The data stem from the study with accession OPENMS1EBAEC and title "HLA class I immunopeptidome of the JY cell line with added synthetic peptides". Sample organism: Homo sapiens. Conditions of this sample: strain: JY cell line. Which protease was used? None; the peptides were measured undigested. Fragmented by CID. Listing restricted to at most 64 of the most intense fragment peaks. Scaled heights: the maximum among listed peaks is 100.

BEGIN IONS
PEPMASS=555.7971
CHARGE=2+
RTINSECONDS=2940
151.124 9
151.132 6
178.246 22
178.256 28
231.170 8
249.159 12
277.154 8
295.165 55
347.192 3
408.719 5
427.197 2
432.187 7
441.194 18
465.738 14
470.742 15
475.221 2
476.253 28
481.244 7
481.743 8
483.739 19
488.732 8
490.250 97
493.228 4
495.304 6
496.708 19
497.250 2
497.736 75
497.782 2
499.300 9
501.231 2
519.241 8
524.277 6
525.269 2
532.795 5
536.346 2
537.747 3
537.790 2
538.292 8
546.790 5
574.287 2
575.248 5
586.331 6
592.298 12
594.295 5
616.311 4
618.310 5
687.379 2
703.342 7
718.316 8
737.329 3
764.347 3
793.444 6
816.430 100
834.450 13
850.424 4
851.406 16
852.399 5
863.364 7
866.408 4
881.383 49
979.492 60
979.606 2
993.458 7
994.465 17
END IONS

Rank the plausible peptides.
GLM[+15.9949]QEKIYI
Probability correct: 0.99

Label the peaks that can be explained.
y2 (295.165); y4 (536.346); y6 (793.444); y7 2+ (470.742); b5 (575.248); b6 (703.342); b7 (816.430); b7 2+ (408.719); b8 (979.492); b8 2+ (490.250); y2-H2O (277.154); b8-H2O 2+ (481.244); p-H2O 2+ (546.790)